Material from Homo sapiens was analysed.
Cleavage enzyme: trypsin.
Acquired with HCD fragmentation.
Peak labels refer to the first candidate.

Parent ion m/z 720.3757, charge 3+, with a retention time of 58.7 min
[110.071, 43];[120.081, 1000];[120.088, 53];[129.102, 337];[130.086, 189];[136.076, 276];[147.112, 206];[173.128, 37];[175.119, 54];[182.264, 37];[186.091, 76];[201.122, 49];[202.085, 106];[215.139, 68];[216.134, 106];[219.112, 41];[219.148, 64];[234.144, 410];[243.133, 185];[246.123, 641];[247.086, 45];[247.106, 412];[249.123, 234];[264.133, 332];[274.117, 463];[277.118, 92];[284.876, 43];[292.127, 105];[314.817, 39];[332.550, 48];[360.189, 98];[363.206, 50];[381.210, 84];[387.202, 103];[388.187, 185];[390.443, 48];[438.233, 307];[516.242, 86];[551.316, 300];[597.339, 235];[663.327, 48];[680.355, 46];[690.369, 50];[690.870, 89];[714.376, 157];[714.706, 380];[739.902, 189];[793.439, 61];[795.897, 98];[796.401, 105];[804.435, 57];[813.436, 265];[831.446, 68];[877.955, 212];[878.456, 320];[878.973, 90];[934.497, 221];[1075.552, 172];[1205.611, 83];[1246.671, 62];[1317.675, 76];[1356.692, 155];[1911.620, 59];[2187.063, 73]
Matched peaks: Imm-F at 120.081, b2-H2O at 274.117, y2 at 234.144, precursor-NH3+++ at 714.706, y1-H2O at 129.102, a2 at 264.133, y15++ iso1 at 878.456, y4 at 438.233, y5 at 551.316, Imm-Y at 136.076, y14++ at 813.436, y10++ at 597.339, internal EF-CO at 249.123, y16++ at 934.497, y15++ at 877.955, y1 at 147.112, y1-NH3 at 130.086, y13++ at 739.902, b3-NH3 at 388.187, internal IE at 243.133, precursor-H2O+++ at 714.376, y2-H2O at 216.134, b13-H2O++ iso1 at 796.401, b2 at 292.127, b3-H2O at 387.202, b13-H2O++ at 795.897, internal EF at 277.118, b4-H2O at 516.242, y3 at 381.210, internal IE-CO at 215.139, y7 at 793.439, y14-H2O++ at 804.435, y12++ at 690.369, y3-H2O at 363.206, y6-NH3 at 663.327, y6 at 680.355
Best candidate: QYIEFVADRLMLELGFSK
Estimated confidence: 0.99
Chemical formula: C100H155N23O28S
Intensity explained: 73%
Bond coverage: 13 of 17
Species: Homo sapiens
Neutral mass: 2158.105 Da
Stretches of unproven order: Q1-Y2, A7-D8, R9-M11